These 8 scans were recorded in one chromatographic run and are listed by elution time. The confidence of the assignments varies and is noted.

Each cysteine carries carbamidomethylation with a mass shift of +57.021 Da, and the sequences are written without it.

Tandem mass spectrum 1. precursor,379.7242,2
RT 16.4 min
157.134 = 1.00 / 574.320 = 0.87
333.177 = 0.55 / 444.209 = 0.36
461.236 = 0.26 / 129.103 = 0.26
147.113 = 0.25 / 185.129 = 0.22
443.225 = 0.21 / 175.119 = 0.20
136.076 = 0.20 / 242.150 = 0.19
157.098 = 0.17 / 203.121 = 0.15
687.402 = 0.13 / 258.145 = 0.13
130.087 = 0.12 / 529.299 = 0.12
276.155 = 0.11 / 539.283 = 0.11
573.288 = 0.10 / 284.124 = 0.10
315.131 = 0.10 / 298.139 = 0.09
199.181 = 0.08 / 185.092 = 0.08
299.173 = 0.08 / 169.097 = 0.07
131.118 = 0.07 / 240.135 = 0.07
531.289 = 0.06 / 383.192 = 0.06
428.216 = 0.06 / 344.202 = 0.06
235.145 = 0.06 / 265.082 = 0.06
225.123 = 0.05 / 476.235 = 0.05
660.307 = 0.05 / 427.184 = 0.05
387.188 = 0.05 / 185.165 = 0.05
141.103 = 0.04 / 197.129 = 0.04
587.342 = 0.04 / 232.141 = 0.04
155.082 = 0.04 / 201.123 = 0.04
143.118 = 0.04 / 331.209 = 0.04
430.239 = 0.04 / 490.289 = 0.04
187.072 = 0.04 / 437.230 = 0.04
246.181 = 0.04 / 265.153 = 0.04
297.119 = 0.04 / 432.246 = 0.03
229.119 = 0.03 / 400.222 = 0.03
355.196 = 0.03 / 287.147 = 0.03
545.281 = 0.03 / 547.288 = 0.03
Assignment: ALLQGEK (confidence 99%)
Mods: none
Fragment ions: 157.134 -> a2, 574.320 -> y5, 333.177 -> y3, 444.209 -> y4-NH3, 461.236 -> y4, 129.103 -> y1-H2O, 147.113 -> y1, 185.129 -> b2, 443.225 -> y4-H2O, 242.150 -> internal LQ, 687.402 -> y6, 258.145 -> y2-H2O, 130.087 -> y1-NH3, 276.155 -> y2, 315.131 -> internal QGE, 299.173 -> internal LQG, 428.216 -> internal LQGE, 344.202 -> y6^2+, 187.072 -> internal GE, 297.119 -> internal QGE-H2O

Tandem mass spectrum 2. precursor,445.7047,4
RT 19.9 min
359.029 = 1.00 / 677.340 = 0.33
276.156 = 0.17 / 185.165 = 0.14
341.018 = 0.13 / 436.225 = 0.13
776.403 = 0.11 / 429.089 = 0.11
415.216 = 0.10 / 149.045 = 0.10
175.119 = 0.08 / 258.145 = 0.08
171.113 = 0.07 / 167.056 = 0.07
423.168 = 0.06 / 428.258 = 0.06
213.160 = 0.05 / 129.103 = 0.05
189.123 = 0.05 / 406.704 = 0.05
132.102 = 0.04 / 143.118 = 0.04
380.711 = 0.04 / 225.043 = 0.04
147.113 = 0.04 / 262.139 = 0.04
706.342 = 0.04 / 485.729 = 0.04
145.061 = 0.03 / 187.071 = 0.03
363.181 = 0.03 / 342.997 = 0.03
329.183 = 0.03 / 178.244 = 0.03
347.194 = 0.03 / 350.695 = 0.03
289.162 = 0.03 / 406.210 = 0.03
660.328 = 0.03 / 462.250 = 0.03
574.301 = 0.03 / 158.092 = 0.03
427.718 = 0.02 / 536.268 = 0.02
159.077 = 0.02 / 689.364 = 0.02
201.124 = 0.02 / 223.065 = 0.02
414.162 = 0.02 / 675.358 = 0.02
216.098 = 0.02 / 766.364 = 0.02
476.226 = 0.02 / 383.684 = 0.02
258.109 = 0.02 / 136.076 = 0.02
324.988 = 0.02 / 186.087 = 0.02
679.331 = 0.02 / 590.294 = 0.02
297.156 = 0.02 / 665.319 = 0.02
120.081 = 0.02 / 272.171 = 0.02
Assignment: GNEHLGAMGFTEHSHR (confidence 90%)
Mods: none
Fragment ions: 175.119 -> y1, 485.729 -> y8^2+, 158.092 -> y1-NH3, 536.268 -> y4, 766.364 -> y6, 383.684 -> y6^2+, 665.319 -> y5, 120.081 -> imm. F

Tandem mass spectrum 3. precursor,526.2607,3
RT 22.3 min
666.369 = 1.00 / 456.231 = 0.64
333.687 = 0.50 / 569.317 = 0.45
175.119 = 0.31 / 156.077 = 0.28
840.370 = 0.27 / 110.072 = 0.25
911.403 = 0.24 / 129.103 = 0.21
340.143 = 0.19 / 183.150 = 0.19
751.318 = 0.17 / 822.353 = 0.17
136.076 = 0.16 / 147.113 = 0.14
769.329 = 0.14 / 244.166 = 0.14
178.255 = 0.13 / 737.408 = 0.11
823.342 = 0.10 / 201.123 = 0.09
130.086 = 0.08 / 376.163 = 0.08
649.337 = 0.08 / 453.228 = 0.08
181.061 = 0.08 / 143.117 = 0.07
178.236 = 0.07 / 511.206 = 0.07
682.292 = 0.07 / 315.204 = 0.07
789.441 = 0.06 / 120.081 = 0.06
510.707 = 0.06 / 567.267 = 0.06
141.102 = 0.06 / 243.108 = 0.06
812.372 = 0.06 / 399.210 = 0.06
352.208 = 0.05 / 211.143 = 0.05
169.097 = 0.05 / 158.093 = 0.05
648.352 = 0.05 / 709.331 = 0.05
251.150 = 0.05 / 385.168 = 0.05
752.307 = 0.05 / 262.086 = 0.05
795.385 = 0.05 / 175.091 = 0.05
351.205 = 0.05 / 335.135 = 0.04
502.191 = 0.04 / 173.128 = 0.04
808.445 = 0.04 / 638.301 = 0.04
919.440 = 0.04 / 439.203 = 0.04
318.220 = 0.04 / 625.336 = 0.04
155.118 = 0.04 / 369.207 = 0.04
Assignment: AMHLNDSAAPLGSHR (confidence 99%)
Mods: none
Fragment ions: 666.369 -> y6, 456.231 -> y4, 333.687 -> y6^2+, 569.317 -> y5, 175.119 -> y1, 840.370 -> b8, 110.072 -> imm. H, 911.403 -> b9, 340.143 -> b3, 183.150 -> internal PL-CO, 751.318 -> b7-H2O, 822.353 -> b8-H2O, 769.329 -> b7, 737.408 -> y7, 823.342 -> b8-NH3, 376.163 -> b7-H2O^2+, 649.337 -> y6-NH3, 453.228 -> b4, 682.292 -> b6, 567.267 -> b5, 141.102 -> internal AP-CO, 812.372 -> a8, 399.210 -> y3, 211.143 -> internal PL, 169.097 -> internal AP, 158.093 -> y1-NH3, 648.352 -> y6-H2O, 251.150 -> internal HL, 385.168 -> b7^2+, 752.307 -> b7-NH3, 175.091 -> a2, 808.445 -> y8, 439.203 -> y4-NH3, 369.207 -> y7^2+

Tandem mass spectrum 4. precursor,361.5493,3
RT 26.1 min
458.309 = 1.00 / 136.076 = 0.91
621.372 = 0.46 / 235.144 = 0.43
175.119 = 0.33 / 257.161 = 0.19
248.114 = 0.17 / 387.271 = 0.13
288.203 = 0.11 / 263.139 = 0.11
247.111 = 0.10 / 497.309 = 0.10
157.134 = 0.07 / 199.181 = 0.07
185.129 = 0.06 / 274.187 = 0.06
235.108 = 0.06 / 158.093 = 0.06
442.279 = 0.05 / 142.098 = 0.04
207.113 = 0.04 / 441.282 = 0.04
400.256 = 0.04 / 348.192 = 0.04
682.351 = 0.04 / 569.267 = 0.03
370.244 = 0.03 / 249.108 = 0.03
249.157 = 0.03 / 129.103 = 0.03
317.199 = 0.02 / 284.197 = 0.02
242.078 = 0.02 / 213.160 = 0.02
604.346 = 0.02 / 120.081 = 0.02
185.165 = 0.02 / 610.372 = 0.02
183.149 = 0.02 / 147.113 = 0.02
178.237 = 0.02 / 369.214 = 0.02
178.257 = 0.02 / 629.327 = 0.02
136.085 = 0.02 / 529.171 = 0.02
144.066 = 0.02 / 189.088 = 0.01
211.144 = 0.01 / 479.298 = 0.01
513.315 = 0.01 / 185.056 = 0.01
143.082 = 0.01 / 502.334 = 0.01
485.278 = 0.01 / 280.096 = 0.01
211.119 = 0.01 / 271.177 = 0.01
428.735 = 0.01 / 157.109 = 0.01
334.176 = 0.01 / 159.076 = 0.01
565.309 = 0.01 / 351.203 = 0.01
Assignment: AGAGLVTAAVPR (confidence 45%) or RAILPEEVR (confidence 5%)
The fragments do not clearly separate these candidates.
Fragment ions (first sequence): 175.119 -> y1, 257.161 -> y5^2+, 158.093 -> y1-NH3, 442.279 -> y4, 513.315 -> y5, 157.109 -> y1-H2O

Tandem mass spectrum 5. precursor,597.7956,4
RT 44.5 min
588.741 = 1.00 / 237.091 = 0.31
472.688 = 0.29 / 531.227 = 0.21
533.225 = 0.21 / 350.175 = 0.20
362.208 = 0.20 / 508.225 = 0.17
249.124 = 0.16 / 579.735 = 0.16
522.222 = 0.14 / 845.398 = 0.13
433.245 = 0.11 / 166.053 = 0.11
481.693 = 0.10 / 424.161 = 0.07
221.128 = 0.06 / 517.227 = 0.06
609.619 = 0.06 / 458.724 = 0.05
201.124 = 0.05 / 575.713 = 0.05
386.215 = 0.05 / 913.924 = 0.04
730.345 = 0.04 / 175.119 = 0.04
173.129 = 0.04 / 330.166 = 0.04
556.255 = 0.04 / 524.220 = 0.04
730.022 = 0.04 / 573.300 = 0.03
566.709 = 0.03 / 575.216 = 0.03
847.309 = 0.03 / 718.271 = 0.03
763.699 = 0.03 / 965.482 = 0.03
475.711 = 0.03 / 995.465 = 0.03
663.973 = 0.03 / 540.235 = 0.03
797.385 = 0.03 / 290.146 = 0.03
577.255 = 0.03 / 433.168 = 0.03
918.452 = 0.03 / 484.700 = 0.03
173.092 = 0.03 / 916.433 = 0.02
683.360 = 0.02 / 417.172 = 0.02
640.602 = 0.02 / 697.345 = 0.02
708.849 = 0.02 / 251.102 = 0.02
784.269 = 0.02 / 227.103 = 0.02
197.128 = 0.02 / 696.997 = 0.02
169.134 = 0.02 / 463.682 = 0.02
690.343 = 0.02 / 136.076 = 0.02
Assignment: VTVVYHGTDTNTFRPPSPEDR (confidence 90%)
Mods: none
Fragment ions: 845.398 -> y15^2+, 609.619 -> y16^3+, 201.124 -> b2, 913.924 -> y16^2+, 175.119 -> y1, 173.129 -> a2, 730.022 -> y19^3+, 763.699 -> y20^3+, 995.465 -> y17^2+, 663.973 -> y17^3+, 797.385 -> y7, 290.146 -> y2, 708.849 -> y12^2+, 696.997 -> y18^3+, 136.076 -> imm. Y

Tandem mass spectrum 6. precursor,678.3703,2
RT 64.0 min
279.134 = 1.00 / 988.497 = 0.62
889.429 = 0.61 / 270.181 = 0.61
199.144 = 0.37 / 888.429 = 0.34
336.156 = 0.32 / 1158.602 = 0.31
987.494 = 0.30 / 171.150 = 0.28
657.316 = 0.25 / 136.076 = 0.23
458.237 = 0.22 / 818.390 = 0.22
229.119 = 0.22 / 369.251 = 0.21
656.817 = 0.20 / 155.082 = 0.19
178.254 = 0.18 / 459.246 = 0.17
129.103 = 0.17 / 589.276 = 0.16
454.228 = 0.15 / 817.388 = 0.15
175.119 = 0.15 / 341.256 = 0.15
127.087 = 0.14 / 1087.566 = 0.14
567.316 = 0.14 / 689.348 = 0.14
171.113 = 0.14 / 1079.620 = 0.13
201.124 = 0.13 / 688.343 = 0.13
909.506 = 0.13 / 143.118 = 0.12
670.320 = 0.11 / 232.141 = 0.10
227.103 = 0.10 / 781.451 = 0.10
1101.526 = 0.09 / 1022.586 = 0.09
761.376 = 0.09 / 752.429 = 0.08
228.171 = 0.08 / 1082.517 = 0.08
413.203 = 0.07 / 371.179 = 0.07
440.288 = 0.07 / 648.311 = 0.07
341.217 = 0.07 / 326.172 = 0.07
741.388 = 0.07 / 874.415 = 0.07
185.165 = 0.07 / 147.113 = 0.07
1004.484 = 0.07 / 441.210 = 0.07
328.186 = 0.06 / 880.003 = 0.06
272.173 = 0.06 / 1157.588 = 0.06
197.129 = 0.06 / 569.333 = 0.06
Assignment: VVAVVAEVMPEGR (confidence 99%)
Mods: none
Fragment ions: 270.181 -> b3, 199.144 -> b2, 888.429 -> y8, 987.494 -> y9, 171.150 -> a2, 458.237 -> y4, 369.251 -> b4, 589.276 -> y5, 817.388 -> y7, 175.119 -> y1, 341.256 -> a4, 688.343 -> y6, 232.141 -> y2, 341.217 -> internal AVVA, 441.210 -> y4-NH3

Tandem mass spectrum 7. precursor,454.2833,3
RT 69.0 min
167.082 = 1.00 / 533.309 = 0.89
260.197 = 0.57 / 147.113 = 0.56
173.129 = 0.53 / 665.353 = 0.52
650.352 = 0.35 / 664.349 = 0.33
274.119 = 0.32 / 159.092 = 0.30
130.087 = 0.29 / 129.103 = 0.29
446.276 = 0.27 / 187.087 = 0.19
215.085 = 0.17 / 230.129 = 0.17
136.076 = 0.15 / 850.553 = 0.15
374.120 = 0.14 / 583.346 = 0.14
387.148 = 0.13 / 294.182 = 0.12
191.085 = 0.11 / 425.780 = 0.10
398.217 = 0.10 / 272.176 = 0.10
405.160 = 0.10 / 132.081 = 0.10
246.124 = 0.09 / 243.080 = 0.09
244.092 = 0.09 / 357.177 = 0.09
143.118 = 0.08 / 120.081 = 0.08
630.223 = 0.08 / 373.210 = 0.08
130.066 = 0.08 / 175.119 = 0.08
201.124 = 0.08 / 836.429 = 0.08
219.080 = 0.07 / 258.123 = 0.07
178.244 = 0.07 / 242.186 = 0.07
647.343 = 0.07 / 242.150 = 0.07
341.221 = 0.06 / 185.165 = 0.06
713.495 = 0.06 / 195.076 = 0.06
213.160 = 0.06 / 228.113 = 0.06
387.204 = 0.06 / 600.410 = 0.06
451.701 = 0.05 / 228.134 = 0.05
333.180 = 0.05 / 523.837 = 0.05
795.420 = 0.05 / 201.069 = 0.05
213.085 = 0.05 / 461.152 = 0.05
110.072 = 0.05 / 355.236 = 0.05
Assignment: SLNPVHIVQLIK (confidence 99%)
Mods: none
Fragment ions: 260.197 -> y2, 147.113 -> y1, 173.129 -> a2, 130.087 -> y1-NH3, 129.103 -> y1-H2O, 850.553 -> y7, 425.780 -> y7^2+, 201.124 -> b2, 242.186 -> y2-H2O, 341.221 -> internal IVQ, 713.495 -> y6, 600.410 -> y5, 523.837 -> y9^2+, 110.072 -> imm. H, 355.236 -> internal QLI

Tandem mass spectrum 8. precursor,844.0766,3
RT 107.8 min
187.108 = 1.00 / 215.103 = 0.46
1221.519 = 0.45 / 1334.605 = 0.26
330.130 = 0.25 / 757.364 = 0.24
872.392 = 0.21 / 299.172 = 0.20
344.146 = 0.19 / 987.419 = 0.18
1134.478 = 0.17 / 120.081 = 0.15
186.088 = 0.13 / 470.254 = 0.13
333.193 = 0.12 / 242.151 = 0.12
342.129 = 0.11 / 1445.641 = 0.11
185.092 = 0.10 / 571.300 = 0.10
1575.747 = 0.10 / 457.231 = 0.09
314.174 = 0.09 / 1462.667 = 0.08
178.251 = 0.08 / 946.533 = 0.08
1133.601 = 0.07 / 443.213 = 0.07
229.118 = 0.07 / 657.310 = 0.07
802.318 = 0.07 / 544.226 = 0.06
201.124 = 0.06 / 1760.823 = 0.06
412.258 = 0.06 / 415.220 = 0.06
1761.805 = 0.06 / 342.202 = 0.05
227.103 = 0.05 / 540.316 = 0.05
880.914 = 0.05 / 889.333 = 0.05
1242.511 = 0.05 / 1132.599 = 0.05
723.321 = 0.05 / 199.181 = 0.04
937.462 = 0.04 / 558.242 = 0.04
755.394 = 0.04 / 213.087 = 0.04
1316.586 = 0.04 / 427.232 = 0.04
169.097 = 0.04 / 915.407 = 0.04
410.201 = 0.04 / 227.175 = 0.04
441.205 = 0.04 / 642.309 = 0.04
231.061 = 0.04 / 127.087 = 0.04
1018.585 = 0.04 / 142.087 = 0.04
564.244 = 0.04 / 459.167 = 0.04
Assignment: DVVDDLLGQLQLSFDDGETHWK (confidence 99%)
Mods: none
Fragment ions: 187.108 -> a2, 215.103 -> b2, 1221.519 -> y10, 1334.605 -> y11, 330.130 -> internal VDD, 757.364 -> y6, 872.392 -> y7, 299.172 -> internal LGQ, 344.146 -> internal DDL, 987.419 -> y8, 1134.478 -> y9, 120.081 -> imm. F, 186.088 -> internal GQ, 470.254 -> y3, 333.193 -> y2, 242.151 -> internal QL, 1445.641 -> y12-NH3, 571.300 -> y4, 1575.747 -> y13, 457.231 -> internal DDLL, 314.174 -> b3, 1462.667 -> y12, 443.213 -> internal VDDL, 229.118 -> internal DL, 657.310 -> b6, 544.226 -> b5, 201.124 -> internal LS, 1760.823 -> y15, 412.258 -> internal LLGQ, 342.202 -> internal DLL, 880.914 -> y15^2+, 723.321 -> y12-NH3^2+, 199.181 -> internal LL-CO, 937.462 -> y16^2+, 1316.586 -> y11-H2O, 427.232 -> internal GQLQ, 227.175 -> internal LL, 231.061 -> internal DD

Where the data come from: Material from Moorella thermoacetica ATCC 39073 was analysed. Proteomics of the Moorella thermoacetica-CdS photosynthetic biohybrid system, aiming to clarify electron transport, CO2 fixation and energy production. Conditions of this sample: strain: ATCC 39073. Proteins were subjected to digestion with trypsin. Instrument: Orbitrap Fusion Lumos; fragmentation: HCD.